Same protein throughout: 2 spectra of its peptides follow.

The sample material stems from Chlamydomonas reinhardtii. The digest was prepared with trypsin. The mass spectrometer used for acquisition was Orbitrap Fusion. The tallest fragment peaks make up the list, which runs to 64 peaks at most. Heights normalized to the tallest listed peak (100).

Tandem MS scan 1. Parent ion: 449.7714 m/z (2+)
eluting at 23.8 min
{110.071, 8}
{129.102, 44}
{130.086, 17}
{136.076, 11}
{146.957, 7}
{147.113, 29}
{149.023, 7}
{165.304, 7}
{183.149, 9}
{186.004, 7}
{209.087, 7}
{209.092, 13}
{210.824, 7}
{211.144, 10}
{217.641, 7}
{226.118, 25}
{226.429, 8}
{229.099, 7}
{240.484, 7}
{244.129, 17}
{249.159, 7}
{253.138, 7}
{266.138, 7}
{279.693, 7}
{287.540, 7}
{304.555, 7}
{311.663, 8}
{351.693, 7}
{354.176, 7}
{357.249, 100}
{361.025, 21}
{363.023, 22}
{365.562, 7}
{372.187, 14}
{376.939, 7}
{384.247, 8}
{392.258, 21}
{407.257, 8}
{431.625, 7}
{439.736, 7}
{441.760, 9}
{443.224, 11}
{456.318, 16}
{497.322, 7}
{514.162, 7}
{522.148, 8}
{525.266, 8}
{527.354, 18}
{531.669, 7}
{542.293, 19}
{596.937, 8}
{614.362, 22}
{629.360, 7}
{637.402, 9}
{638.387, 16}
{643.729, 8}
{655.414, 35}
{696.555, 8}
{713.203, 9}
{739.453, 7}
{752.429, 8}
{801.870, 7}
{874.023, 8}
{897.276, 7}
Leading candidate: DKQAVPLK
Confidence: 0.99
Also possible: nothing close
Peak labels:
y1 147.113
y3 357.249
y4 456.318
y5 527.354
y6 655.414
y7++ 392.258
b2 244.129
b3 372.187
b4 443.224
b5 542.293
b7 752.429
y1-H2O 129.102
y1-NH3 130.086
y6-NH3 638.387
b2-H2O 226.118
b3-H2O 354.176
b5-NH3 525.266
b6-NH3++ 311.663
internal PL-CO 183.149
internal PL 211.144

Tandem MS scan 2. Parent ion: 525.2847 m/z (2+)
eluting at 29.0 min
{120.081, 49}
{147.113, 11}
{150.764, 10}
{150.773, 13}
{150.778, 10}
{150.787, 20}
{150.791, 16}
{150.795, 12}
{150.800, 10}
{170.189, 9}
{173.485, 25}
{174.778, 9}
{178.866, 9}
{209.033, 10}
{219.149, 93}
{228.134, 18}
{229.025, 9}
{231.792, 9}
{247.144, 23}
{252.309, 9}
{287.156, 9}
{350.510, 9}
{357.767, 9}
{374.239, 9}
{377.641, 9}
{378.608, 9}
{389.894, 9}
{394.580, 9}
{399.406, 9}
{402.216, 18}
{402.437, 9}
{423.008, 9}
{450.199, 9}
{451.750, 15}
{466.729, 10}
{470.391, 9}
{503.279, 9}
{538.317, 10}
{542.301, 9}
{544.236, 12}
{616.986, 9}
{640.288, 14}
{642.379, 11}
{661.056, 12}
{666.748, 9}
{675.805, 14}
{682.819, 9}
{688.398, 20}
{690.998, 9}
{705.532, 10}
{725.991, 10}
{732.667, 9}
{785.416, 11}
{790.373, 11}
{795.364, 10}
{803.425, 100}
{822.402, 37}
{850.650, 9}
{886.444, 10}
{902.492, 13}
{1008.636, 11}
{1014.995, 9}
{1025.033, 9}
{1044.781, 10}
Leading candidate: FVDGKENLK
Confidence: 0.99
Also possible: nothing close
Peak labels:
y1 147.113
y3 374.239
y4 503.279
y6 688.398
y7 803.425
y7++ 402.216
y8 902.492
y8++ 451.750
b2 247.144
b7 790.373
y7-H2O 785.416
a2 219.149
internal NL 228.134
imm(F) 120.081

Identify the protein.
peptidylprolyl isomerase (CHLRE_03g189800v5, A8IRU6).

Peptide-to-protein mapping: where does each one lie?
DKQAVPLK (175-182), FVDGKENLK (402-410).

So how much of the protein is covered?
4% of the protein: 17 of 413 residues.